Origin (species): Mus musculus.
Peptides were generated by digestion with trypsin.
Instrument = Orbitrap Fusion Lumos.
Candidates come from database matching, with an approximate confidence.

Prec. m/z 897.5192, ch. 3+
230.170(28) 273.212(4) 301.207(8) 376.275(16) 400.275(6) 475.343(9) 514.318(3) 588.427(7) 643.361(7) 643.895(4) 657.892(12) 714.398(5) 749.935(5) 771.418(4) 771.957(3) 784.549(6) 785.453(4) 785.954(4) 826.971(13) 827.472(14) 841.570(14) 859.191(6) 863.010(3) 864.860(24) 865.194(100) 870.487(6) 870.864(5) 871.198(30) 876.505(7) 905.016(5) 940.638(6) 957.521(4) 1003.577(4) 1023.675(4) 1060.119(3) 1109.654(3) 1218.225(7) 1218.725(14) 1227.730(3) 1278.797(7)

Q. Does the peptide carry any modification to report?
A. Yep: a TMT 6/10/11-plex tag on the N-terminus, a TMT 6/10/11-plex tag on K9, phosphorylation on T13 and a TMT 6/10/11-plex tag on K20.

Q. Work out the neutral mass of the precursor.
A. Evaluating 3 × (m/z − 1.00728) gives 2689.536 Da.

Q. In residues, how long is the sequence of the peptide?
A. It has 20 residues.

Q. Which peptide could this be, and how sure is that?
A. (+229.16)-AVNEAGVSK(+229.16)PSAT(+79.97)VGPVIVK(+229.16) (98%)

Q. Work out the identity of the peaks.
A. 230.170 (whole tag), 273.212 (a1+), 301.207 (b1+), 376.275 (y1+), 400.275 (b2+), 475.343 (y2+), 514.318 (b3+), 588.427 (y3+), 643.361 (b4+), 657.892 (b9++), 714.398 (b5+), 749.935 (b11++), 771.418 (b6+), 784.549 (y5+), 785.453 (b12++), 785.954 (b12++ iso1), 826.971 (b13-H3PO4++), 827.472 (b13-H3PO4++ iso1), 841.570 (y6+), 864.860 (prec-H3PO4+++), 870.487 (b7+), 876.505 (b14-H3PO4++), 905.016 (b15-H3PO4++), 940.638 (y7+), 957.521 (b8+), 1023.675 (y8-H3PO4+), 1278.797 (y11-H3PO4+)

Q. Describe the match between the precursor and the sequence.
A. The m/z should be 897.5202 in theory, so the error is -1.1 ppm.

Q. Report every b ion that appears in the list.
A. b1, b2, b3, b4, b5, b6, b7, b8, b9, b11 and b12.